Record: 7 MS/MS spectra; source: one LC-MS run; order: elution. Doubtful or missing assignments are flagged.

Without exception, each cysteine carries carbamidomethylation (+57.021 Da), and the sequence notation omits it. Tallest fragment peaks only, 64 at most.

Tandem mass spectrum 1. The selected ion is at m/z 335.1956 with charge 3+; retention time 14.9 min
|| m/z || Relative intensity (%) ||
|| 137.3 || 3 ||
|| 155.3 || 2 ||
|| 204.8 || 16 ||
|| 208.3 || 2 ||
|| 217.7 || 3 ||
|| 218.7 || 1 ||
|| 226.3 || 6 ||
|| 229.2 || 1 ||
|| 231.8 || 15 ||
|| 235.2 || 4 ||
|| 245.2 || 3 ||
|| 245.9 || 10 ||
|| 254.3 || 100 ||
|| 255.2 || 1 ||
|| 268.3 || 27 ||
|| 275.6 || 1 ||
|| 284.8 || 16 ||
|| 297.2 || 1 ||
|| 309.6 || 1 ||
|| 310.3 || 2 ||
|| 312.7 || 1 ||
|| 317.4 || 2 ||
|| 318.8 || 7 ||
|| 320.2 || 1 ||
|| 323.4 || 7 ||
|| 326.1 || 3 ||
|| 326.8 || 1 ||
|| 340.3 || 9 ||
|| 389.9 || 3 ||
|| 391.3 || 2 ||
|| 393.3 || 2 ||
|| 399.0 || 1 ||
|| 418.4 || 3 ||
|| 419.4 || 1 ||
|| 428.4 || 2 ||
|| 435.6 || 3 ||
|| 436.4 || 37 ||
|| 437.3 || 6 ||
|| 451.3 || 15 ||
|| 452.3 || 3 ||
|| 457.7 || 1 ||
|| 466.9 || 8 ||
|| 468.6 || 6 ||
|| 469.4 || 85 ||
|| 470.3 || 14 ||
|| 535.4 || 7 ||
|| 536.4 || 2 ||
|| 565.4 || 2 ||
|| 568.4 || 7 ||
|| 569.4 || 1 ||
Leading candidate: AK(+8)EVVENAK(+8)
Reliability: 0.99
Modifications: a heavy SILAC label on K2 and a heavy SILAC label on K9
Molecular formula: C30[13C]12H74N8[15N]4O15
Order taken from the database: K2-V4
Peaks accounted for: y1 155.3 | y2 226.3 | y4(2+) 235.2 | b5(2+) 268.3 | y5(2+) 284.8 | y3 340.3 | b4-H2O 418.4 | b4 436.4 | b4 isotope 437.3 | y4-H2O 451.3 | y8(2+) 466.9 | y4 469.4 | y4 isotope 470.3 | b5 535.4 | b5 isotope 536.4 | y5 568.4 | y5 isotope 569.4

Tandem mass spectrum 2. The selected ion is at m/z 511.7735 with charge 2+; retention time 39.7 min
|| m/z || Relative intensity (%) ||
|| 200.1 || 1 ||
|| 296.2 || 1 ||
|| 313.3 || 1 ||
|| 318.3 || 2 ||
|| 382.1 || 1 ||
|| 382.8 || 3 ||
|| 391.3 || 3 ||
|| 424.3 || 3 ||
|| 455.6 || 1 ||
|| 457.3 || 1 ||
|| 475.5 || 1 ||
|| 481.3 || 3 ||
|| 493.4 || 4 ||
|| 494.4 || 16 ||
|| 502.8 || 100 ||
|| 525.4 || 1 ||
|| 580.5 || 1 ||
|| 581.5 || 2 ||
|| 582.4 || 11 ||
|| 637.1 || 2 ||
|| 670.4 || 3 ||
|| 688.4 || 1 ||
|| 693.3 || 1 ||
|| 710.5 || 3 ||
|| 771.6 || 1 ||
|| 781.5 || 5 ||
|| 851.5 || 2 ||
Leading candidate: QIAQTYYK(+8)
Reliability: 0.99
Modifications: a heavy SILAC label on K8
Molecular formula: C41[13C]6H71N9[15N]2O14
Order taken from the database: Q1-I2, Y7-K8
Peaks accounted for: y2 318.3 | y6(2+) 391.3 | b4-NH3 424.3 | y3 481.3 | parent-H2O(2+) 502.8 | y4 582.4 | y5 710.5 | y6 781.5

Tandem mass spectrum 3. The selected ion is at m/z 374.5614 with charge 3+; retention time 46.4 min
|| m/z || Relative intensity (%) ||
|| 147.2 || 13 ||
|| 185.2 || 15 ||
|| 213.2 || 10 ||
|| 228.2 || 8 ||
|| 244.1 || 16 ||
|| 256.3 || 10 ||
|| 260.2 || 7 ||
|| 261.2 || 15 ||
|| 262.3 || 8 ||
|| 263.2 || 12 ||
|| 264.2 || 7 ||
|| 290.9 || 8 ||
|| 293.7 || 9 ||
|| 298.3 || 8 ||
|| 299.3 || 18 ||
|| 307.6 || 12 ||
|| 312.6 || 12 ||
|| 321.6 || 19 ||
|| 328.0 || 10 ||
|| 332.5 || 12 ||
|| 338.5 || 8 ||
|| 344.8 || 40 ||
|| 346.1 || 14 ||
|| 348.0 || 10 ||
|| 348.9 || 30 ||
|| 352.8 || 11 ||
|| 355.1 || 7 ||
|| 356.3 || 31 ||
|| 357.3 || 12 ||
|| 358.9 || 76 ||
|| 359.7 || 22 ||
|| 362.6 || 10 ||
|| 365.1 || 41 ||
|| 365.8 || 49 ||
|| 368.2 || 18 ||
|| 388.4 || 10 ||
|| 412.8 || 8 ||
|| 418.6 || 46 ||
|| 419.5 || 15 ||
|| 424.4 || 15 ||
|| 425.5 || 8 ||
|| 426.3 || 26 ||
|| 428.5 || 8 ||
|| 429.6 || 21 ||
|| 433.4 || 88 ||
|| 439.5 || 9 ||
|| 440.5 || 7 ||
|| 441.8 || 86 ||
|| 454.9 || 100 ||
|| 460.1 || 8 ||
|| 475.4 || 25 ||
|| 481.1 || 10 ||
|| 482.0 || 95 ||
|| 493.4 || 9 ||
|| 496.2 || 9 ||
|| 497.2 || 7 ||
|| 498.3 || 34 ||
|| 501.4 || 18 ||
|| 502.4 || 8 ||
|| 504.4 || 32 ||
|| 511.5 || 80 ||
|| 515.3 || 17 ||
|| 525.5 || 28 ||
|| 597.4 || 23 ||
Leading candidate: R(+10)PYAVVQLR(+10)
Reliability: 0.99
Modifications: a heavy SILAC label on R1 and a heavy SILAC label on R9
Molecular formula: C38[13C]12H84N8[15N]8O12
Order taken from the database: R1-A4
Peaks accounted for: y1 185.2 | y4(2+) 263.2 | y2 298.3 | b5(2+) 299.3 | b7(2+) 412.8 | y3 426.3 | b4 498.3 | y4 525.5 | b5 597.4

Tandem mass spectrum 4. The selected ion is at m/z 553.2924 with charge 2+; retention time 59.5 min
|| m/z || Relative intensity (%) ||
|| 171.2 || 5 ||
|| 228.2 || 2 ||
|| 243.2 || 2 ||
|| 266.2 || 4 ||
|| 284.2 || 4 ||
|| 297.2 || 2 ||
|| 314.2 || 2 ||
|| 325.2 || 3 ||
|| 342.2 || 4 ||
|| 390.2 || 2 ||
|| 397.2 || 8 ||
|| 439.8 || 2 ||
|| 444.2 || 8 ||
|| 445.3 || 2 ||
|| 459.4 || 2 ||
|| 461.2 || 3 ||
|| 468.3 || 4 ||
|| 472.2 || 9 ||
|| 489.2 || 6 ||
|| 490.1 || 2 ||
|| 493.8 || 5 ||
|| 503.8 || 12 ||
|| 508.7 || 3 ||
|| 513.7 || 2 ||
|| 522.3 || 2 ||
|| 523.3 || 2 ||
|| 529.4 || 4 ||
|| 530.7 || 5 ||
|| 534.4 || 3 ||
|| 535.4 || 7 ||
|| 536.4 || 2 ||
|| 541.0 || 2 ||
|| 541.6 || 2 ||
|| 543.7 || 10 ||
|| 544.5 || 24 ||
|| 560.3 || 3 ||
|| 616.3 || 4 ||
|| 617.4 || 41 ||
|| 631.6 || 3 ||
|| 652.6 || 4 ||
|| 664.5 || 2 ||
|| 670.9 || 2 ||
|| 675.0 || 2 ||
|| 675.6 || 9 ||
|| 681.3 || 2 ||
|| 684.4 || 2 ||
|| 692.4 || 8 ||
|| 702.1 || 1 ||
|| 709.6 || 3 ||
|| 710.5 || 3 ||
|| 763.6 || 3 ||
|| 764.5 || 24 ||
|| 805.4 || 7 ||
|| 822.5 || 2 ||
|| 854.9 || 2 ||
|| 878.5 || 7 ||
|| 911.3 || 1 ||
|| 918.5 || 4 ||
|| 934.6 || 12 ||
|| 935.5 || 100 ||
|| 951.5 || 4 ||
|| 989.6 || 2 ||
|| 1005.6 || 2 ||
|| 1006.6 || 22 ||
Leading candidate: VAGNFGYIEK(+8)
Reliability: 0.99
Modifications: a heavy SILAC label on K10
Molecular formula: C45[13C]6H76N10[15N]2O15
Order taken from the database: none
Peaks accounted for: b2 171.2 | b3 228.2 | y2-H2O 266.2 | y2 284.2 | b4-NH3 325.2 | b4 342.2 | y3 397.2 | y7(2+) 439.8 | y8(2+) 468.3 | b5-NH3 472.2 | b5 489.2 | b5 isotope 490.1 | y9(2+) 503.8 | parent-H2O(2+) 544.5 | y4 560.3 | y5 617.4 | b7-NH3 692.4 | y6 764.5 | b8-NH3 805.4 | b8 822.5 | y7 878.5 | y8-NH3 918.5 | b9-NH3 934.6 | y8 935.5 | b9 951.5 | y9-NH3 989.6 | y9 1006.6

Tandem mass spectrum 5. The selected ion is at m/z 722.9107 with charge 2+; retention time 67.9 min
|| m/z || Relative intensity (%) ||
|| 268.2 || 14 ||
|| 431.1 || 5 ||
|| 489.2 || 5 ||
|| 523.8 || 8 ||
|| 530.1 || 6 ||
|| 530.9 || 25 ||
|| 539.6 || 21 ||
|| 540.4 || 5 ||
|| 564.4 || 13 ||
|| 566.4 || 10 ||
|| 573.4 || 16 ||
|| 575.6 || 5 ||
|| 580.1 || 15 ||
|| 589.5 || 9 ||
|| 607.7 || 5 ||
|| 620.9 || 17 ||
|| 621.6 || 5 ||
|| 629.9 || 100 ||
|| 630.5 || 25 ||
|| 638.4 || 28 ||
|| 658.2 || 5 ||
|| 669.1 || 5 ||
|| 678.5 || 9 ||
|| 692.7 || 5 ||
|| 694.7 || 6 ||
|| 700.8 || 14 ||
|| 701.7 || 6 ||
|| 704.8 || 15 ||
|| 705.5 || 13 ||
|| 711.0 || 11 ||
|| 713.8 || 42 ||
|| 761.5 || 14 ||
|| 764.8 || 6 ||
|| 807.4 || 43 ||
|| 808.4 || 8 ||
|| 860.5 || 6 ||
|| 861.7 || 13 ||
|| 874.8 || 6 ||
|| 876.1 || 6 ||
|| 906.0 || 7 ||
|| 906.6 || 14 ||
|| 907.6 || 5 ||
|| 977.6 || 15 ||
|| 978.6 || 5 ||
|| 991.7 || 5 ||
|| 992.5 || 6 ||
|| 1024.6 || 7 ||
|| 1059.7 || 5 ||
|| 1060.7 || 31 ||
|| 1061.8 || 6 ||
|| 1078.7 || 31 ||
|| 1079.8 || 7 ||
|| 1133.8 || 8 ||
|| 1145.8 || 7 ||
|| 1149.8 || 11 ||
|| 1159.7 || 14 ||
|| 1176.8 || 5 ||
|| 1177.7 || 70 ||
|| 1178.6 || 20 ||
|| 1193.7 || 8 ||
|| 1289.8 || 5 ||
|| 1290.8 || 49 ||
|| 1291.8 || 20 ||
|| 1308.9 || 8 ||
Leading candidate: GEIPR(+10)EDVATVLK(+8)
Reliability: 0.50
Alternatives: GEIPR(+10)EDVATVIK(+8), 0.50
Peaks accounted for, assuming the first: y2 268.2 | y5 539.6 | y10(2+) 573.4 | b11(2+) 589.5 | y11(2+) 629.9 | y6 638.4 | b6 692.7 | y12(2+) 694.7 | parent-H2O(2+) 713.8 | b7 807.4 | b7 isotope 808.4 | b8 906.6 | b8 isotope 907.6 | b9 977.6 | b9 isotope 978.6 | b10-H2O 1060.7 | b10 1078.7 | b10 isotope 1079.8 | y10 1145.8 | a11 1149.8 | b11-H2O 1159.7 | b11 1177.7 | b11 isotope 1178.6 | b12 1290.8 | b12 isotope 1291.8

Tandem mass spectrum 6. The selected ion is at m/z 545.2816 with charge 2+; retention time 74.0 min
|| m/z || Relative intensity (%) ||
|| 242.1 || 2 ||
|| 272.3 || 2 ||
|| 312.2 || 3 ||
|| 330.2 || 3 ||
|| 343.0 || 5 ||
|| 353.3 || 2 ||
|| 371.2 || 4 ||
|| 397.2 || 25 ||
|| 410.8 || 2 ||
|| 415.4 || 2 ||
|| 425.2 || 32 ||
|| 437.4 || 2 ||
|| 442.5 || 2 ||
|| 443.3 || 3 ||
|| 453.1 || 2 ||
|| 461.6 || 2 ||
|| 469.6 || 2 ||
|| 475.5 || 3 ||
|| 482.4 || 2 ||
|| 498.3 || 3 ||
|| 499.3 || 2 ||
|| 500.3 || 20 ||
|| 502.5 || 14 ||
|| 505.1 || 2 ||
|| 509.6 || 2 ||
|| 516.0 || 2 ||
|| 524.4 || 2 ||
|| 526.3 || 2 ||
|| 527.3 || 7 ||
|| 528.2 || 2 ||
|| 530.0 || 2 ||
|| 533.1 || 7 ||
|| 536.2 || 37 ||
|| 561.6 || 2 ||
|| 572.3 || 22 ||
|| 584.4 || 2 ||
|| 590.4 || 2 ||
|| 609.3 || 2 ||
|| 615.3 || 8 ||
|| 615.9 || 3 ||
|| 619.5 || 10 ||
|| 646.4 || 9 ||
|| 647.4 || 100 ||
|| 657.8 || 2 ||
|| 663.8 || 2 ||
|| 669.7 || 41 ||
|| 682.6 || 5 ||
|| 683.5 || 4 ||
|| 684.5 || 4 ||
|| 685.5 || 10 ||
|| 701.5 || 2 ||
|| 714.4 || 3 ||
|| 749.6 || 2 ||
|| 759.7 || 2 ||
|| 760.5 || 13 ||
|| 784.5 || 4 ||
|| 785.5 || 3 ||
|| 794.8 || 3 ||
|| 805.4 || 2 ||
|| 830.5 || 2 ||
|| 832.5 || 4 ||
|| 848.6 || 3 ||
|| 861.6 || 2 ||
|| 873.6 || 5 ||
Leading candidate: ESLIFEESK(+8)
Reliability: 0.99
Modifications: a heavy SILAC label on K9
Molecular formula: C42[13C]6H76N8[15N]2O18
Order taken from the database: E1-S2, S8-K9
Peaks accounted for: y2 242.1 | b3-H2O 312.2 | b3 330.2 | y3 371.2 | a4 415.4 | b4 443.3 | y4 500.3 | parent-H2O(2+) 536.2 | b5-H2O 572.3 | b5 590.4 | y5 647.4 | y6 760.5 | b7-H2O 830.5 | b7 848.6 | y7 873.6

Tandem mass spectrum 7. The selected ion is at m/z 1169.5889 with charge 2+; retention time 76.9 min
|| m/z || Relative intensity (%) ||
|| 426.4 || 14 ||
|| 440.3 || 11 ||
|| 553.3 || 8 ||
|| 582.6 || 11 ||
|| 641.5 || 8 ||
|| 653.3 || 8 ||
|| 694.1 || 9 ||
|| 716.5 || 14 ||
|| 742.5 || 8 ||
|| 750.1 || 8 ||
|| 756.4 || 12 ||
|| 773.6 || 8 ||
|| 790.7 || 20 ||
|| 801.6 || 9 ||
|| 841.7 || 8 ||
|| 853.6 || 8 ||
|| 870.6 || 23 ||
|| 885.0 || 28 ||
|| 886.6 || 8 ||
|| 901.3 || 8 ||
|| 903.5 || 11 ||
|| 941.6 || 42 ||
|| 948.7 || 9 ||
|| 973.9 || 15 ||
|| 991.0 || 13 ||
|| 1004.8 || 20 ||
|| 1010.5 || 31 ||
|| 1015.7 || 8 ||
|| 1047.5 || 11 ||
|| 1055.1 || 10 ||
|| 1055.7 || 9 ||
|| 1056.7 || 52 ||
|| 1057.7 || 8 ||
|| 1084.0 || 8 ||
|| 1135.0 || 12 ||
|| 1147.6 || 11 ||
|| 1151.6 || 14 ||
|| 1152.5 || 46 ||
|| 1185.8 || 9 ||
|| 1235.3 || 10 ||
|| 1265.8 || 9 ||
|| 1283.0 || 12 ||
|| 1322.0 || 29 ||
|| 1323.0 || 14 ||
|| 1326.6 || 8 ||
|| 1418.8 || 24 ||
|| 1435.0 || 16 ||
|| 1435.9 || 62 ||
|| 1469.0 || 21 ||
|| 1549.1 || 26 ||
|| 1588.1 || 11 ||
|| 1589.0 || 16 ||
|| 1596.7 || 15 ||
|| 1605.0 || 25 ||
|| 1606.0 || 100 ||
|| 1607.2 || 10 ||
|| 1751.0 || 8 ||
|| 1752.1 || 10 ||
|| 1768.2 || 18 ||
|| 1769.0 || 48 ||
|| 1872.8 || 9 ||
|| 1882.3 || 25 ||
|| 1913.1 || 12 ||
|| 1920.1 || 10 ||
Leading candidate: NNEVLYGINK(+8)EGEQCGVASLK(+8)
Reliability: 0.99
Modifications: a heavy SILAC label on K10 and a heavy SILAC label on K21
Molecular formula: C86[13C]12H160N24[15N]4O35S
Order taken from the database: E3-V4, G12-E13, G16-V17, A18-K21
Peaks accounted for: y4 426.4 | b4-NH3 440.3 | b5-NH3 553.3 | y6 582.6 | b6-NH3 716.5 | y7 742.5 | b7-NH3 773.6 | b7 790.7 | y8-NH3 853.6 | y8 870.6 | b8-NH3 886.6 | b8 903.5 | y17(2+) 941.6 | y19(2+) 1055.7 | y10 1056.7 | y10 isotope 1057.7 | y11 1185.8 | b11-NH3 1265.8 | b11 1283.0 | y12 1322.0 | y12 isotope 1323.0 | y13-NH3 1418.8 | y13 1435.9 | b13 1469.0 | y14 1549.1 | y15-H2O 1588.1 | y15-NH3 1589.0 | y15 1606.0 | y16-H2O 1751.0 | y16-NH3 1752.1 | y16 1769.0 | y17 1882.3 | b17 1913.1

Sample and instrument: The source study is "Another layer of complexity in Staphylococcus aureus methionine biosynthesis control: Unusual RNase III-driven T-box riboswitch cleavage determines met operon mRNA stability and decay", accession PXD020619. Sample source (organism): Staphylococcus aureus subsp. aureus str. Newman. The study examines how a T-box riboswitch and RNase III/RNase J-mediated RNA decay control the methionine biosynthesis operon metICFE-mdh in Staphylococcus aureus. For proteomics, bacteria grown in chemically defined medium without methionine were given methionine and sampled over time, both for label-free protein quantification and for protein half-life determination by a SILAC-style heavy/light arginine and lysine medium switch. The peptides result from digestion with trypsin. The spectra were recorded with CID fragmentation. Fragment masses are of low resolution, good to about 0.5 m/z.